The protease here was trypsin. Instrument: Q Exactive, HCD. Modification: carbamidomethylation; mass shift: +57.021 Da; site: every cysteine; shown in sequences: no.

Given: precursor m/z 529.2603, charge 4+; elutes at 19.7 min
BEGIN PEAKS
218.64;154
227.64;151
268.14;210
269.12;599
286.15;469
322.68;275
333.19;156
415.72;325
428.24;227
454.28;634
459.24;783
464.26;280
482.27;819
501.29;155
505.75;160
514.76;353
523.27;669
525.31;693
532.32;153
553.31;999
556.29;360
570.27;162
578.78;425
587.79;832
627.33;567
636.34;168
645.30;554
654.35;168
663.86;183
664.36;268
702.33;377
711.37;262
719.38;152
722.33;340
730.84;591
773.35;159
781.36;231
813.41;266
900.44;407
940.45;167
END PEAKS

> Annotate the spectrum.
b(5) (553.31); y(9)²⁺ (587.79); b(4) (482.27); y(7)²⁺ (459.24); a(5) (525.31); y(8)²⁺ (523.27); a(4) (454.28); b(2)-NH3 (269.12); y(12)²⁺ (730.84); y(5)-NH3 (627.33); y(10)²⁺ (645.30); b(2) (286.15); y(9)-H2O²⁺ (578.78); y(7)-NH3 (900.44); y(11)²⁺ (702.33); y(4)-NH3 (556.29); y(8)-NH3²⁺ (514.76); y(12)-NH3²⁺ (722.33); y(6)²⁺ (415.72); b(4)-H2O (464.26); y(5)²⁺ (322.68); y(6)-NH3 (813.41); b(7) (711.37); y(13)²⁺ (781.36); y(3)-NH3 (428.24); b(2)-H2O (268.14); b(6)-H2O (636.34); b(6) (654.35); b(9) (940.45)

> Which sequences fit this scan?
ERPVATGNDEQSWAQNRR (prob. 0.99)

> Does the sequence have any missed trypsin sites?
The chain stayed uncut after R17, which makes 1.

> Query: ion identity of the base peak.
m/z: 553.31 | Ion: b(5) | Description: the first 5 residues (ERPVA), charge 1+

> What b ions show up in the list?
b2, b4, b5, b6, b7 and b9.

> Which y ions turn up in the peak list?
y5, y6, y7, y8, y9, y10, y11, y12 and y13.